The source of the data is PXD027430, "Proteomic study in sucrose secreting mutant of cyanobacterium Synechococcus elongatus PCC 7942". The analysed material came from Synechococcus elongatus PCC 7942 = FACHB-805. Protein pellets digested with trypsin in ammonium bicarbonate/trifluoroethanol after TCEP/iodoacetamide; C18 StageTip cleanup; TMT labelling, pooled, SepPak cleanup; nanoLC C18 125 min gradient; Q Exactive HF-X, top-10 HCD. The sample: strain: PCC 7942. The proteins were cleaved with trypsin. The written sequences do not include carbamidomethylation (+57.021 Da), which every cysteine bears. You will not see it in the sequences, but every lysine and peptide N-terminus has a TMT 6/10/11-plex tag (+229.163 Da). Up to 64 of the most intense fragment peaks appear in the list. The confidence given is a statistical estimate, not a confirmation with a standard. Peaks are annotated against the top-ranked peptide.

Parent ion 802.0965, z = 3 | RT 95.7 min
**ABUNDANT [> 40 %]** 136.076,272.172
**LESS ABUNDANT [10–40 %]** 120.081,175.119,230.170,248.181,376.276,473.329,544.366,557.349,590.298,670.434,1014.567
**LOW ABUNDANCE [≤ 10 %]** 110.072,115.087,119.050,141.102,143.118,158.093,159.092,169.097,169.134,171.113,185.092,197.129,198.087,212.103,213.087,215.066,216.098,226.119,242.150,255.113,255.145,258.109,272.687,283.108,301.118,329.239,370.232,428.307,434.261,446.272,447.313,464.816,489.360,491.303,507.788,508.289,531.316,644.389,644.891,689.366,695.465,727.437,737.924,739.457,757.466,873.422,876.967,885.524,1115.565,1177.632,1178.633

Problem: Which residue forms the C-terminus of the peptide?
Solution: R, that is, arginine.

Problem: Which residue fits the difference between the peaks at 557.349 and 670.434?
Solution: The peaks are 113.085 apart, matching leucine or isoleucine (L/I) with residue mass 113.084.

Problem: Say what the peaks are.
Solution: y1 (175.119), y2 (272.172), y8 (873.422), b1 (329.239), b2 (428.307), b3 (557.349), b4 (670.434), b5 (757.466), b6 (885.524), b7 (1014.567), b8 (1177.632), y1-NH3 (158.093), y2-NH3 (255.145), b5-H2O (739.457), int. LG-CO (143.118), int. LG (171.113), int. DP-CO (185.092), int. SQ-H2O (198.087), int. DP (213.087), int. SQ (216.098), int. LGA (242.150), int. QE (258.109), imm Y (136.076), imm W (159.092), intact tag (230.170), b8 isotope (1178.633)

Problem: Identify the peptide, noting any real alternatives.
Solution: VVELSQEYLGAIGTAWADPR
Estimated probability: 99%